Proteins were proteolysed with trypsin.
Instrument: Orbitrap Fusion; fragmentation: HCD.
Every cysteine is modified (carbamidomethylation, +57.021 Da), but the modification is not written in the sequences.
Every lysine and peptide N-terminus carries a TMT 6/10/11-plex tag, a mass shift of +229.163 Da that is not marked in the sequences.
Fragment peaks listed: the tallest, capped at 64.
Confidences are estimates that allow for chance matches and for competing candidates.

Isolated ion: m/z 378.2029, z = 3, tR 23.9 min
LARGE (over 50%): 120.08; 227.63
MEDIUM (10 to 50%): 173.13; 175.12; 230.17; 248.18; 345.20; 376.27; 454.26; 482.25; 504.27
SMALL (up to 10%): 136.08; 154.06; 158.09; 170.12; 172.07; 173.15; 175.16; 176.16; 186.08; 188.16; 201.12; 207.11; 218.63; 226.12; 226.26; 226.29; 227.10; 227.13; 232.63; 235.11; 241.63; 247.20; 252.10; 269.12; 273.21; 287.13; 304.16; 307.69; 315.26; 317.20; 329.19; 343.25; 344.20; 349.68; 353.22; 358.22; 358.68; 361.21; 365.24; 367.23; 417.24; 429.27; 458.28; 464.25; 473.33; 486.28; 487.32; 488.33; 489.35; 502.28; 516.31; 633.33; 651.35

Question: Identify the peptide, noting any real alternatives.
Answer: DHFSIER (99%)

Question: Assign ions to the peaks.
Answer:
120.08,F immonium
158.09,y1-NH3
173.13,int(SI-CO)
175.12,y1
201.12,int(SI)
207.11,int(FS-CO)
230.17,cleaved tag
232.63,b2-H2O 2+
235.11,int(FS)
241.63,b2 2+
287.13,y2-NH3
304.16,y2
317.20,a1
345.20,b1
349.68,b4-H2O 2+
358.68,b4 2+
417.24,y3
454.26,a2
464.25,b2-H2O
482.25,b2
504.27,y4
633.33,y5-H2O
651.35,y5